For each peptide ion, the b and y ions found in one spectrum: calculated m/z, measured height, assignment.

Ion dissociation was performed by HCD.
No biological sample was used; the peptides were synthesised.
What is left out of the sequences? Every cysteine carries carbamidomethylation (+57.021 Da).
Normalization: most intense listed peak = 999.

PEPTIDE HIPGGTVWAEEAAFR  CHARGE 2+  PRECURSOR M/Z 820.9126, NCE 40
175.119 / 280 <y1>; 251.150 / 739 <b2>; 322.187 / 50 <y2>; 393.224 / 60 <y3>; 464.262 / 250 <y4>; 593.304 / 190 <y5>; 722.347 / 60 <y6>; 793.384 / 140 <y7>; 979.463 / 230 <y8>; 1078.532 / 70 <y9>
1179.579 / 20 <y10>; 1236.601 / 40 <y11>; 1293.622 / 90 <y12>; 1390.675 / 999 <y13>

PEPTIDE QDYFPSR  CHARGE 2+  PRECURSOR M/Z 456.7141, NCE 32
175.119 / 180 <y1>; 244.093 / 70 <b2>; 253.640 / 20 <y4²⁺>; 262.151 / 60 <y2>; 359.204 / 999 <y3>; 407.156 / 30 <b3>; 506.272 / 280 <y4>; 669.336 / 300 <y5>; 784.362 / 90 <y6>

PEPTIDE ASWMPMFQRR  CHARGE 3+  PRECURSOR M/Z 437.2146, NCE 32
159.076 / 160 <b2>; 175.119 / 190 <y1>; 417.724 / 999 <y6²⁺>; 483.244 / 539 <y7²⁺>; 576.284 / 300 <y8²⁺>; 606.347 / 40 <y4>; 619.800 / 190 <y9²⁺>; 737.388 / 30 <y5>; 834.440 / 110 <y6>

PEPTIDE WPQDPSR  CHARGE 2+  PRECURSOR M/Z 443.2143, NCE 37
175.119 / 130 <y1>; 262.151 / 30 <y2>; 284.139 / 30 <b2>; 350.175 / 110 <y6²⁺>; 359.204 / 999 <y3>; 474.231 / 120 <y4>; 602.289 / 170 <y5>; 699.342 / 350 <y6>

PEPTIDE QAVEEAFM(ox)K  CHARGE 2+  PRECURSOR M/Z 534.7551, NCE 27
147.113 / 170 <y1>; 200.103 / 340 <b2>; 294.148 / 260 <y2>; 299.171 / 180 <b3>; 385.673 / 70 <y6²⁺>; 435.207 / 210 <y7²⁺>; 441.217 / 280 <y3>; 512.254 / 559 <y4>; 641.296 / 719 <y5>; 770.339 / 999 <y6>
869.407 / 659 <y7>; 922.398 / 20 <b8>; 940.444 / 160 <y8>

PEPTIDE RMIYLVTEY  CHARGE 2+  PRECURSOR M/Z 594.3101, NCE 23
182.081 / 440 <y1>; 311.124 / 140 <y2>; 339.194 / 30 <b5²⁺>; 388.728 / 120 <b6²⁺>; 401.233 / 50 <b3>; 412.171 / 280 <y3>; 439.252 / 150 <b7²⁺>; 503.773 / 30 <b8²⁺>; 511.240 / 60 <y4>; 564.296 / 70 <b4>
624.324 / 20 <y5>; 677.380 / 360 <b5>; 776.449 / 999 <b6>; 787.387 / 10 <y6>; 877.496 / 559 <b7>; 1006.539 / 649 <b8>

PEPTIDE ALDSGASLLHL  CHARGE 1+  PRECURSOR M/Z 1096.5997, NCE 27
269.161 / 779 <y2>; 382.245 / 370 <y3>; 495.329 / 140 <y4>; 515.246 / 80 <b6>; 582.361 / 200 <y5>; 602.278 / 220 <b7>; 710.420 / 110 <y7>; 715.362 / 480 <b8>; 797.452 / 440 <y8>; 828.446 / 460 <b9>
912.479 / 150 <y9>; 965.505 / 999 <b10>

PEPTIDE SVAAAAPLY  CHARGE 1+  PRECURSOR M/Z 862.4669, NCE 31
182.081 / 140 <y1>; 187.108 / 110 <b2>; 258.145 / 210 <b3>; 295.165 / 210 <y2>; 329.182 / 230 <b4>; 392.218 / 999 <y3>; 400.219 / 320 <b5>; 463.255 / 250 <y4>; 471.256 / 100 <b6>; 568.309 / 50 <b7>

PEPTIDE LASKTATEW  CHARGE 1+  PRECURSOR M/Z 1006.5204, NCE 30
185.128 / 280 <b2>; 205.097 / 100 <y1>; 272.160 / 180 <b3>; 400.255 / 569 <b4>; 501.303 / 999 <b5>; 572.340 / 729 <b6>; 673.388 / 470 <b7>; 735.367 / 280 <y6>; 802.430 / 559 <b8>; 822.399 / 280 <y7>
893.436 / 100 <y8>

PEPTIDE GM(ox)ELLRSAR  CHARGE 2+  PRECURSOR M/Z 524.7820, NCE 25
175.119 / 939 <y1>; 205.064 / 290 <b2>; 246.156 / 110 <y2>; 333.188 / 230 <y3>; 334.107 / 230 <b3>; 358.232 / 999 <y6²⁺>; 422.754 / 150 <y7²⁺>; 437.726 / 80 <b8²⁺>; 447.191 / 140 <b4>; 489.289 / 60 <y4>
560.275 / 70 <b5>; 602.373 / 70 <y5>; 716.376 / 100 <b6>; 874.445 / 470 <b8>

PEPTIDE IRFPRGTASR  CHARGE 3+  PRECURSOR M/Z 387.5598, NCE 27
175.119 / 180 <y1>; 217.622 / 20 <y4²⁺>; 262.151 / 60 <y2>; 270.192 / 130 <b2>; 324.183 / 20 <y6²⁺>; 333.188 / 190 <y3>; 335.711 / 280 <b5²⁺>; 372.709 / 220 <y7²⁺>; 414.746 / 30 <b7²⁺>; 417.261 / 200 <b3>
434.236 / 110 <y4>; 446.243 / 999 <y8²⁺>; 450.264 / 150 <b8²⁺>; 491.257 / 430 <y5>; 493.780 / 390 <b9²⁺>; 524.294 / 20 <y9²⁺>

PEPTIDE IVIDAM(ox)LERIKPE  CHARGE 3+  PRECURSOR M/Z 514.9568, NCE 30
213.160 / 400 <b2>; 245.113 / 999 <y2>; 373.208 / 50 <y3>; 516.281 / 20 <y8²⁺>; 551.800 / 200 <y9²⁺>; 609.313 / 320 <y10²⁺>; 642.393 / 30 <y5>; 665.855 / 959 <y11²⁺>; 715.390 / 180 <y12²⁺>; 771.436 / 30 <y6>
884.520 / 30 <y7>; 1102.593 / 10 <y9>; 1217.620 / 20 <y10>